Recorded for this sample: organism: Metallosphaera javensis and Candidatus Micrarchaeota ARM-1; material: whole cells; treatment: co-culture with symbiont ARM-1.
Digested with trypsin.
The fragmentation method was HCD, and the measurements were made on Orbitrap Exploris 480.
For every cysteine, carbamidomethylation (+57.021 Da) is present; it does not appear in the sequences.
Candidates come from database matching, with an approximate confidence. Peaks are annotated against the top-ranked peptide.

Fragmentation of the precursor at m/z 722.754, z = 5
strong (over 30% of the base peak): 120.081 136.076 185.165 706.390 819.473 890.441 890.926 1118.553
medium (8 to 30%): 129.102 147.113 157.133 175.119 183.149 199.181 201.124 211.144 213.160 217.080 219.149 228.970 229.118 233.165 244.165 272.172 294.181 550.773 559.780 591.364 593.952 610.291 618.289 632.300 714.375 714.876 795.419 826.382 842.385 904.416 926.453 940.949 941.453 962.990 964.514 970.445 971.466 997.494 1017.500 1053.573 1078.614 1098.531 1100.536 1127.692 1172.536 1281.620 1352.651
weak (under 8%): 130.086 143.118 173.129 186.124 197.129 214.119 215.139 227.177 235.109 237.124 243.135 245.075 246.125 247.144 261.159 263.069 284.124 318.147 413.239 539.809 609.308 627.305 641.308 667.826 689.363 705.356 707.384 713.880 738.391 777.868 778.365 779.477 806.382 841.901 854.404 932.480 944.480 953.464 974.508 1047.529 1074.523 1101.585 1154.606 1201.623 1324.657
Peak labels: 147.113 y1 +K, 294.181 y2 +F, 609.308 y4 +WE, 964.514 y7 +INK, 1101.585 y8 +H, 806.382 y12++, 841.901 y13++ +A, 593.952 y14+++ +P, 940.949 y15++ +T, 997.494 y16++ +L, 213.160 b2 +VL, 413.239 b4 +EA, 944.480 b9, 129.102 y1-H2O, 130.086 y1-NH3, 1324.657 b13-CH4SO, 185.165 a2, 284.124 int. PAD, 120.081 F immonium, 941.453 y15++ iso1
Best hit: VLEALGVDM(+15.99)IDESEVLTPADEEHHINKWEFK
Assignment confidence: 0.90
Other contenders: -
Monoisotopic mass: 3608.7345 Da; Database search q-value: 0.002; Order not shown by the fragments: V1-L2, E3-A4, L5-M9, I10-V15, D20-H23, I25-K27, W28-E29